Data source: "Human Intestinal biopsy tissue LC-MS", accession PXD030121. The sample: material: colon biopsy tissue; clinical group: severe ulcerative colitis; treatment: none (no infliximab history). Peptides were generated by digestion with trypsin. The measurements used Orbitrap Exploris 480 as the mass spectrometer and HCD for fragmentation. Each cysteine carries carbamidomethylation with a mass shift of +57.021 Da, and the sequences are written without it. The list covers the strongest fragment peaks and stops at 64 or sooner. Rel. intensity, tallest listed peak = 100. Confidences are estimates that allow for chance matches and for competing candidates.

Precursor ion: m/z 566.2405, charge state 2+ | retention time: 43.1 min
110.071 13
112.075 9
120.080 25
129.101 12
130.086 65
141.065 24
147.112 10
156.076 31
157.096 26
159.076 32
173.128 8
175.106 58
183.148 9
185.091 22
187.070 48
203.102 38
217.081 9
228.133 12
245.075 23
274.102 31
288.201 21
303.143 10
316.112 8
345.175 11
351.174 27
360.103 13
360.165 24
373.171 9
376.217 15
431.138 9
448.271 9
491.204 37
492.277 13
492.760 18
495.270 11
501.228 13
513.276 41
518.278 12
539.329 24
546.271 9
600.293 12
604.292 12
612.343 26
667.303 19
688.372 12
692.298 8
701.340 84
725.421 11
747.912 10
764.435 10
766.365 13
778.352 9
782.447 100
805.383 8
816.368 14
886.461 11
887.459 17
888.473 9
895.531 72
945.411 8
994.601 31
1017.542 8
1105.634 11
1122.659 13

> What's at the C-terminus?
H (histidine).

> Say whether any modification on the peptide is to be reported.
No reportable modification.

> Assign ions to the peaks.
ion	m/z
y1 +H	156.076
y2 +F	303.143
y3 +G	360.165
y4 +M	491.204
y5 +I	604.292
y6 +P	701.340
y6(2+)	351.174
y7 +D	816.368
y8 +E	945.411
b2 +AD	187.070
b3 +E	316.112
b4 +D	431.138
a2	159.076
int. DED	360.103
int. PIMGF	546.271
imm H	110.071
imm F	120.080

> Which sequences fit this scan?
ADEDPIMGFH [almost certain, 99%]

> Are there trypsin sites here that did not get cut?
No site was missed.

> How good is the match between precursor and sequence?
Taking 566.2424 as the calculated m/z, the error equals -3.4 ppm.